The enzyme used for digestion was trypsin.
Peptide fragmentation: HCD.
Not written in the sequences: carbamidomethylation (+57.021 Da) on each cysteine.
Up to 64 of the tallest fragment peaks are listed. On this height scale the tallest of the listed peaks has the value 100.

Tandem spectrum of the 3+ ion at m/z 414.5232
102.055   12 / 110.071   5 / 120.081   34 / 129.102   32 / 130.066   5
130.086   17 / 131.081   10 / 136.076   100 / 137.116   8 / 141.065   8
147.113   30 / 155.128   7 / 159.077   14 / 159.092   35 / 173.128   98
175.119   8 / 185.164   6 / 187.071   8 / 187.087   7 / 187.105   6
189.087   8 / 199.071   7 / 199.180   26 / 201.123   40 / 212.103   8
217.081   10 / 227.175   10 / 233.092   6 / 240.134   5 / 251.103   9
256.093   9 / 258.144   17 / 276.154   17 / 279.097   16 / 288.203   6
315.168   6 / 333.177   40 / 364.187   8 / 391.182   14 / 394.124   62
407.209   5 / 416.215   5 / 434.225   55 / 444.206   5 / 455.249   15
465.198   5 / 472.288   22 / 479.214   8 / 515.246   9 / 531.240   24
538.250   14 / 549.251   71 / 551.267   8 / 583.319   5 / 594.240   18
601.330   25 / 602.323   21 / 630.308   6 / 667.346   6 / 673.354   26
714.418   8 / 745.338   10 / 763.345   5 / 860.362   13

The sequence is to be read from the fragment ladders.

Precursor m/z = 414.5232, charge = 3+, neutral mass = 1240.548 Da.

y series, read from the C-terminus, beginning at water plus a proton (19.018):
y1 147.113: +128.095 = K
y2 276.154: +129.041 = E
y3 333.177: +57.023 = G
y4 434.225: +101.048 = T
y5 549.251: +115.026 = D
y7 763.345: +214.094 = a mass that would fit D + V
The last y ion falls 478.21 short of MH+, which corresponds to an unassigned stretch

The b-ion series, read from the N-terminus, with a start of 1.007 (one proton):
b2 201.123: +200.116 = a mass that would fit L/I + S, or T + V
b3 364.187: +163.064 = Y
b4 479.214: +115.027 = D
b5 594.240: +115.026 = D

Between the cleavages of b 594.240 and y 549.251, by the precursor mass: 99.07 = V

Result: {200.116}YDDVDTGEK, incomplete where a mass is shown.

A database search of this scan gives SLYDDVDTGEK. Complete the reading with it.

200.116 = SL (calculated 200.116)
The whole peptide comes to 1240.546 Da, against 1240.548 measured.

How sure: almost certain
Marked peaks: 102.06 [Imm-E] | 129.10 [y1-18] | 130.07 [y2-17^2] | 130.09 [y1-17] | 131.08 [TG-28 internal] | 136.08 [Imm-Y] | 141.07 [TG-18 internal] | 147.11 [y1] | 159.08 [TG internal] | 173.13 [a2] | 187.07 [GE internal] | 189.09 [DT-28 internal] | 199.07 [DT-18 internal] | 201.12 [b2] | 217.08 [DT internal] | 251.10 [YD-28 internal] | 258.14 [y2-18] | 276.15 [y2] | 279.10 [YD internal] | 315.17 [y3-18] | 333.18 [y3] | 364.19 [b3] | 394.12 [YDD internal] | 416.22 [y4-18] | 434.23 [y4] | 479.21 [b4] | 531.24 [y5-18] | 549.25 [y5] | 594.24 [b5] | 630.31 [y6-18] | 745.34 [y7-18] | 763.35 [y7] | 860.36 [y8-18]